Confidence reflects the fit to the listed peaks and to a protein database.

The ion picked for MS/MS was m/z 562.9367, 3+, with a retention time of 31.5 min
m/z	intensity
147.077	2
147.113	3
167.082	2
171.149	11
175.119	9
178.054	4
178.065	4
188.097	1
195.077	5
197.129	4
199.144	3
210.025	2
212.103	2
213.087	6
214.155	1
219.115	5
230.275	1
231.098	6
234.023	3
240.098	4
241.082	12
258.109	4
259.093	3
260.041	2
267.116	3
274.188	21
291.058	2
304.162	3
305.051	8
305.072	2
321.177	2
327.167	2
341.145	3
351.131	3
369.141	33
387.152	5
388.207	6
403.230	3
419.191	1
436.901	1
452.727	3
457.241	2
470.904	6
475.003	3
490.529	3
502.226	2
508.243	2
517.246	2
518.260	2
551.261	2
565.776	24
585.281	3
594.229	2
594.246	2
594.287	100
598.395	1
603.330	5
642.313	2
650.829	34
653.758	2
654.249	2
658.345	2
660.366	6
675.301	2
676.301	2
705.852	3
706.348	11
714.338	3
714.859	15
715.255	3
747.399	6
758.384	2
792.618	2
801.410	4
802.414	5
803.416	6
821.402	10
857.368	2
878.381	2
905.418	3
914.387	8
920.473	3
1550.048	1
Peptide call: EEQLGPEESREEVR
Probability correct: 0.99
Modified residues: none | Chemical formula: C68H111N21O29 | Monoisotopic mass: 1685.7857 Da | Intensity explained: 62% | Bond coverage: 10 of 13 | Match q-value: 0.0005 | Taxon: Mus musculus | Peptide ends: one end was not made by the enzyme | Residues the ladder does not order: S9-E11
Identified fragments: 175.12 (y1) | 231.10 (a2) | 240.10 (int. EQ-H2O) | 241.08 (b2-H2O) | 258.11 (int. EQ) | 259.09 (b2) | 274.19 (y2) | 369.14 (b3-H2O) | 387.15 (b3) | 388.21 (y6²⁺) | 403.23 (y3) | 452.73 (y7²⁺) | 502.23 (int. EESR) | 508.24 (y8-H2O²⁺) | 517.25 (y8²⁺) | 565.78 (y9²⁺) | 585.28 (y10-H2O²⁺) | 594.29 (y10²⁺) | 642.31 (y11-NH3²⁺) | 650.83 (y11²⁺) | 705.85 (y12-H2O²⁺) | 706.35 (y12-NH3²⁺) | 714.86 (y12²⁺) | 758.38 (y6-NH3)

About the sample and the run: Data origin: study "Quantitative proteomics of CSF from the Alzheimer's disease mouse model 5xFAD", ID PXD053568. The origin of the sample is Mus musculus. Sample details: material: cerebrospinal fluid. Protein digestion was performed with trypsin. Instrument: Q Exactive HF, HCD.